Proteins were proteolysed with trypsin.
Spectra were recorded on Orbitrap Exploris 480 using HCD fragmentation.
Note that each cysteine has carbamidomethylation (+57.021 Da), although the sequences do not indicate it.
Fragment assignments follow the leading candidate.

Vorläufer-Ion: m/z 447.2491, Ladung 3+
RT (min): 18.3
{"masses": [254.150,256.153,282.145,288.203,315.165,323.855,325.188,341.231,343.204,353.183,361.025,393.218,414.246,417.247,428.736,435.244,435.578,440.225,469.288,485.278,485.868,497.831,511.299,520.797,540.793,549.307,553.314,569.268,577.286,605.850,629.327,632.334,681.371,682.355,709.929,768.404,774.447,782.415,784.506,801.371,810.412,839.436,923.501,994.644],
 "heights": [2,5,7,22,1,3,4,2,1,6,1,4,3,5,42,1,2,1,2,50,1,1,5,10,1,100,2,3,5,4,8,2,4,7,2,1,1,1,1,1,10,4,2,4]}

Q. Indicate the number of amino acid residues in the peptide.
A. 12 residues long.

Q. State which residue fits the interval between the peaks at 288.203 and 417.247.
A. Between the peaks lies a gap of 129.044, matching glutamate (E), for which the residue mass is 129.043.

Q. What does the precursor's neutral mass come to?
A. Result 1338.725 Da; calc: (m/z − 1.00728) × 3.

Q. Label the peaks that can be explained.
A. 288.203 = y2, 417.247 = y3, 629.327 = y5, 315.165 = y5++, 393.218 = y6++, 428.736 = y7++, 485.278 = y8++, 520.797 = y9++, 549.307 = y10++, 605.850 = y11++, 923.501 = b9, 768.404 = y6-NH3, 839.436 = y7-NH3, 540.793 = y10-NH3++, 282.145 = b3-H2O, 353.183 = b4-H2O, 341.231 = internal IAR, 440.225 = internal ARPD

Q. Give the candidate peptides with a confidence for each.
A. EIGAIARPDEIR
Reliability: 99%

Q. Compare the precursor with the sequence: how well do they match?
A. A theoretical m/z of 447.2491 puts the error at -0.1 ppm.